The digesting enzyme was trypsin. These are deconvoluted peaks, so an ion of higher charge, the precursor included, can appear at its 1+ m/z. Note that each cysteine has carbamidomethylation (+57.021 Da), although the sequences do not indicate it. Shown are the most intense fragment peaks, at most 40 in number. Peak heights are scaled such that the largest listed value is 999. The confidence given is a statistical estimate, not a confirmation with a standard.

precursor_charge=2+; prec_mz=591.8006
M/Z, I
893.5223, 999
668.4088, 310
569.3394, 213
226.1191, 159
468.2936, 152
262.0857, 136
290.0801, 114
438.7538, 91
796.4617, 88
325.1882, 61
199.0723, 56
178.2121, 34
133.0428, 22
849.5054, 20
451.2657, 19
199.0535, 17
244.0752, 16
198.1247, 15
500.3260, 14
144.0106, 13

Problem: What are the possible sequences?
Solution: CEPQVTPPVR
Confidence: 99%

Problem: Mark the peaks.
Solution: 468.2936 [y4], 569.3394 [y5], 668.4088 [y6], 796.4617 [y7], 893.5223 [y8], 290.0801 [b2], 451.2657 [y4-NH3], 438.7538 [y8-NH3++], 133.0428 [a1], 262.0857 [a2], 198.1247 [internal PQ-CO], 226.1191 [internal PQ], 325.1882 [internal PQV]

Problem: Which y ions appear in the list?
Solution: y4, y5, y6, y7 and y8.

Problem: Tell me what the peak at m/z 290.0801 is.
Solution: The ion b2 gives the peak at m/z 290.0801; it corresponds to the first 2 residues (CE), charge 1+.

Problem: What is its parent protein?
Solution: MICOS complex subunit MIC60 (LOC113494706, A0A7E5VKW5, Trichoplusia ni), residues 195 to 204.

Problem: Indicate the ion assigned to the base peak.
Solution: The ion observed at m/z 893.5223 is y8. It represents the last 8 residues (PQVTPPVR), charge 1+.